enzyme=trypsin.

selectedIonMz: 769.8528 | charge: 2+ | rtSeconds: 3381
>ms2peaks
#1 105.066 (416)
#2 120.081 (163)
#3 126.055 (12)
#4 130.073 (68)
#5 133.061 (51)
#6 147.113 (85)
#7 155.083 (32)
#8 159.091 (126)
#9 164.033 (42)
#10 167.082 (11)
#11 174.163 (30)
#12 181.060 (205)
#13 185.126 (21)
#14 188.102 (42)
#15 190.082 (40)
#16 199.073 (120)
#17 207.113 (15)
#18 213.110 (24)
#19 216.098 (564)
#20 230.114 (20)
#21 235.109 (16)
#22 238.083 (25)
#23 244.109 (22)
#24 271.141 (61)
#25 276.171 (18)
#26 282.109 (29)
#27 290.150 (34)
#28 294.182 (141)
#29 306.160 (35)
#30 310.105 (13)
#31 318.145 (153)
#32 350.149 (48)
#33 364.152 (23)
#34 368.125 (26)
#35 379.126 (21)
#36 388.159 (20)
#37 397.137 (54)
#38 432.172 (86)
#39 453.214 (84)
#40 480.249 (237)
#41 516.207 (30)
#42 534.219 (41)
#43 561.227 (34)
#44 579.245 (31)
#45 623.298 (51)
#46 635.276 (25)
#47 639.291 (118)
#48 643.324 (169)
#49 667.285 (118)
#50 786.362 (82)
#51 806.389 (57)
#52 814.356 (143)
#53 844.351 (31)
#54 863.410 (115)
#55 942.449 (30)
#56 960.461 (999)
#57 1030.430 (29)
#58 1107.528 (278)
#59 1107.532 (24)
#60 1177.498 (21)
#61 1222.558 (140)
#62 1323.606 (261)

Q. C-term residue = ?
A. That is lysine (K).

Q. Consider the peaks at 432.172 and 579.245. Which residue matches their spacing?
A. That is a gap of 147.073, so it matches phenylalanine (F) (residue mass 147.068).

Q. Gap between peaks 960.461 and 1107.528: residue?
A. The step is 147.067; phenylalanine (F) has residue mass 147.068 and matches it.

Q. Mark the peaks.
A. 147.113 y1 +K, 294.182 y2 +F, 643.324 y4 +YW, 806.389 y5 +Y, 863.410 y6 +G, 960.461 y7 +P, 1107.528 y8 +F, 1222.558 y9 +D, 1323.606 y10 +T, 216.098 b2 +SQ, 432.172 b4 +TD, 579.245 b5 +F, 276.171 y2-H2O, 199.073 b2-NH3, 561.227 b5-H2O, 188.102 a2, 155.083 internal-PG, 230.114 internal-QT, 318.145 internal-PGY, 350.149 internal-YW, 364.152 internal-TDF, 667.285 internal-PGYYW, 814.356 internal-PGYYWF, 120.081 immonium F, 159.091 immonium W

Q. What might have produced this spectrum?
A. {"SQTDFPGYYWFK": "99%"}

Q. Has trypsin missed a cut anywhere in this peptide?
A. Zero.